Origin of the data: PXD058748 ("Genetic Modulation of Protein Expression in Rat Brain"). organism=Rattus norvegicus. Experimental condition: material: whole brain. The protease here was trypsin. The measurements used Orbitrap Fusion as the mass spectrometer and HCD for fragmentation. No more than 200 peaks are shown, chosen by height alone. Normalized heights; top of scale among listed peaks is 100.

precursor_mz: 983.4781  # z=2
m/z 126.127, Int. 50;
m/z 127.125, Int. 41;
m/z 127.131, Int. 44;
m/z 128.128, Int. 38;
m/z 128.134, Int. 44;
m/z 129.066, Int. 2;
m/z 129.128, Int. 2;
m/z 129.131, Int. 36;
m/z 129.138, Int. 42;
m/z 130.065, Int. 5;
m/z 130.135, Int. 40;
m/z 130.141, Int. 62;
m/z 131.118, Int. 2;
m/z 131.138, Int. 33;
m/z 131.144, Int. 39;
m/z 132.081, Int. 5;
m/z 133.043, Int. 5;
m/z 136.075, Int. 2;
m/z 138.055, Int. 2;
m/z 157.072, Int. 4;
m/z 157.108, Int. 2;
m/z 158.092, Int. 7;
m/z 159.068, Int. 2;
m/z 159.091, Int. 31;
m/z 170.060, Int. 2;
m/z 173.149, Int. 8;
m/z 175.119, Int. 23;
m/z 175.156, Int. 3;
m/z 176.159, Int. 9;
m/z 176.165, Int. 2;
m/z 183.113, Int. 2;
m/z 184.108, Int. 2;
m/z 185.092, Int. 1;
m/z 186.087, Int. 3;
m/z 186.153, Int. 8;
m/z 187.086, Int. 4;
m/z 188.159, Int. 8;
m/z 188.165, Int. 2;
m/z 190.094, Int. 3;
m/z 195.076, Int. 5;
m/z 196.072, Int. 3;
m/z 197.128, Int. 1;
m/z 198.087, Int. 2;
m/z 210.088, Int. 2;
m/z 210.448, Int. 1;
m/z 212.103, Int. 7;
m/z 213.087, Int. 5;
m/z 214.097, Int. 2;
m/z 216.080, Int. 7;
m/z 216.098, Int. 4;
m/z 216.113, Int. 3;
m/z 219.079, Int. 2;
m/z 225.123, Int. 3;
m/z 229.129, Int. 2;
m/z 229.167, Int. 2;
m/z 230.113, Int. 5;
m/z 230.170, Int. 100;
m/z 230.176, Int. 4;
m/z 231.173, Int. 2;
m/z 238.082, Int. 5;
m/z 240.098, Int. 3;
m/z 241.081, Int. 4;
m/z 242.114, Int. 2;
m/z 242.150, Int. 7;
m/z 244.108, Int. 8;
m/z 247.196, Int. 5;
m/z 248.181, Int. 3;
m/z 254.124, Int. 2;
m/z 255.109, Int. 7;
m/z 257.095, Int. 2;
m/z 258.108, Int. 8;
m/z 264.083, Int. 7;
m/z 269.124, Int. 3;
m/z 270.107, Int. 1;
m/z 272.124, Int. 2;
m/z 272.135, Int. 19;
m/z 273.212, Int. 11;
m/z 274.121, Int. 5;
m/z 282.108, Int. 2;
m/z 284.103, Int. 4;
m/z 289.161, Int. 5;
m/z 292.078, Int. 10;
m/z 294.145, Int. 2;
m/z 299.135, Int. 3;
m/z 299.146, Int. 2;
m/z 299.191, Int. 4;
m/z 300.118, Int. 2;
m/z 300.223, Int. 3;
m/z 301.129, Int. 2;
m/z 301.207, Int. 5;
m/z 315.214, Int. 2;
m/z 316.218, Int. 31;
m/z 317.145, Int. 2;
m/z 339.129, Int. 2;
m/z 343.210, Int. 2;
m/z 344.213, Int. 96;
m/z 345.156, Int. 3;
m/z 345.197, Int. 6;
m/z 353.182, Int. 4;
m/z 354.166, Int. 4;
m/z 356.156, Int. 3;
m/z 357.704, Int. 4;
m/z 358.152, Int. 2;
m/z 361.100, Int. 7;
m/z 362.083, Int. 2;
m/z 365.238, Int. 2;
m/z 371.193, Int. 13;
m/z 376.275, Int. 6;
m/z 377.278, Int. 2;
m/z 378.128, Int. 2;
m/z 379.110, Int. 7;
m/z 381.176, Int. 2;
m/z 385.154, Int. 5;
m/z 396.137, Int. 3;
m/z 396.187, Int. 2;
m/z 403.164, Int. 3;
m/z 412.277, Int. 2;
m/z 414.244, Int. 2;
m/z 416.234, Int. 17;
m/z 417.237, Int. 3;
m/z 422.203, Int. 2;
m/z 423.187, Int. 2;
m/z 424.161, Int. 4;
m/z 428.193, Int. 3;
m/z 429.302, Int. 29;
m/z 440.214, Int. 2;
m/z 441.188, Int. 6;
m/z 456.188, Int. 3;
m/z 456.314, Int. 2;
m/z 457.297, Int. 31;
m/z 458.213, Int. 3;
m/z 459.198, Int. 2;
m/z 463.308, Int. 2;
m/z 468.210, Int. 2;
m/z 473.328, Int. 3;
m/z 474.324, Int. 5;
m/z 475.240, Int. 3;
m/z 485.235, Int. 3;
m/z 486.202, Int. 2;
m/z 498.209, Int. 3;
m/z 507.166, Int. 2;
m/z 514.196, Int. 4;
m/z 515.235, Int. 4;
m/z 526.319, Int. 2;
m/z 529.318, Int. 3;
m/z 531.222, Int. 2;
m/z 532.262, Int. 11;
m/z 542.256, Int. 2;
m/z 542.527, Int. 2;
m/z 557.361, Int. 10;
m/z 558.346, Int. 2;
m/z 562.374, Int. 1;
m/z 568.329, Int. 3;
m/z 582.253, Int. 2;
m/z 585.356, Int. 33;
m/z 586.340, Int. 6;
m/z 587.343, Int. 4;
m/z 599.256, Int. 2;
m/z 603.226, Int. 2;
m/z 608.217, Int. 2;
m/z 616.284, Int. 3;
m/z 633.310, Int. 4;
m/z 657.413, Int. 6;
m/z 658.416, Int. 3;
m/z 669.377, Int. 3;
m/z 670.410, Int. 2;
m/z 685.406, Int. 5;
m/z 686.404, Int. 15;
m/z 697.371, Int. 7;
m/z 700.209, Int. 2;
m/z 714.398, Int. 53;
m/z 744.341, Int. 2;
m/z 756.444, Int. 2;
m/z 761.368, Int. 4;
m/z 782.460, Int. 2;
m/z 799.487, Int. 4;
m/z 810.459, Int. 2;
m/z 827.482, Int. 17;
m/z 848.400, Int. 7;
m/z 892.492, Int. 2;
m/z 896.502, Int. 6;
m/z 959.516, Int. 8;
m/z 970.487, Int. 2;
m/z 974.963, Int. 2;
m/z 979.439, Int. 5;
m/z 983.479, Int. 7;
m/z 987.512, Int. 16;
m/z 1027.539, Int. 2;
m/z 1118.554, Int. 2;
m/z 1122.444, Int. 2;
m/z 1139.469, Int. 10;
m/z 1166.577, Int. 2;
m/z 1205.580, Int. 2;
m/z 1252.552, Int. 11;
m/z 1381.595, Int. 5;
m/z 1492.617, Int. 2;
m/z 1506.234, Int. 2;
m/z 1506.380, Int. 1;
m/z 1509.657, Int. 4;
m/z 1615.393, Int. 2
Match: [TMT6plex]-NIQEIC[Carbamidomethyl]MSQTGWNR
How sure: very strong
Modifications: a TMT 6/10/11-plex tag on the N-terminus and carbamidomethylation on C6
Precursor mass error: +0.9 ppm
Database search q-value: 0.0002
Source protein: Glucose-6-phosphate 1-dehydrogenase (G6pdx, P05370)
Protein positions: 153-166
Neutral mass: 1964.942 Da
Residues whose order the peaks leave open: none
Annotation:
- 126.127: tag reporter
- 127.125: tag reporter
- 127.131: tag reporter
- 128.128: tag reporter
- 128.134: tag reporter
- 129.128: tag reporter
- 129.131: tag reporter
- 129.138: tag reporter
- 130.135: tag reporter
- 130.141: tag reporter
- 131.138: tag reporter
- 131.144: tag reporter
- 133.043: immonium C(cam)
- 157.108: y1-H2O
- 158.092: y1-NH3
- 159.091: immonium W
- 175.119: y1
- 198.087: internal SQ-H2O
- 212.103: internal QT-H2O
- 216.098: internal SQ
- 216.113: internal GW-CO
- 219.079: internal MS
- 230.113: internal QT
- 230.170: whole tag
- 231.173: whole tag+i
- 240.098: internal QE-H2O
- 242.150: internal IQ
- 244.108: internal GW
- 258.108: internal QE
- 264.083: internal C[Carbamidomethyl]M-CO
- 272.135: y2-NH3
- 274.121: internal IC[Carbamidomethyl]
- 289.161: y2
- 292.078: internal C[Carbamidomethyl]M
- 299.135: internal SQT-H2O
- 301.129: internal WN
- 316.218: a1
- 317.145: internal SQT
- 344.213: b1
- 345.156: internal TGW
- 353.182: internal IQE-H2O
- 358.152: internal GWN
- 361.100: internal C[Carbamidomethyl]MS-H2O
- 371.193: internal IQE
- 379.110: internal C[Carbamidomethyl]MS
- 385.154: internal EIC[Carbamidomethyl]-H2O
- 403.164: internal EIC[Carbamidomethyl]
- 429.302: a2
- 457.297: b2
- 458.213: y3-NH3
- 459.198: internal TGWN
- 475.240: y3
- 507.166: internal C[Carbamidomethyl]MSQ
- 515.235: y4-NH3
- 531.222: internal QEIC[Carbamidomethyl]
- 532.262: y4
- 557.361: a3
- 568.329: b3-NH3
- 585.356: b3
- 616.284: y5-NH3
- 633.310: y5
- 686.404: a4
- 697.371: b4-NH3
- 714.398: b4
- 744.341: y6-NH3
- 761.368: y6
- 799.487: a5
- 810.459: b5-NH3
- 827.482: b5
- 848.400: y7
- 959.516: a6
- 970.487: b6-NH3
- 974.963: parent-NH3^2
- 979.439: y8
- 983.479: parent^2
- 987.512: b6
- 1118.554: b7
- 1122.444: y9-NH3
- 1139.469: y9
- 1205.580: b8
- 1252.552: y10
- 1381.595: y11
- 1492.617: y12-NH3
- 1509.657: y12
Looks chimeric with: [TMT6plex]-ADIGVAM[Oxidation]GIAGSDVSK[TMT6plex] (2+, m/z 983.04): y1 376.275, b2 416.234, y2 463.308, b3 529.318, y3 562.374, b4 586.340, b5 685.406, b6 756.444, y7 892.492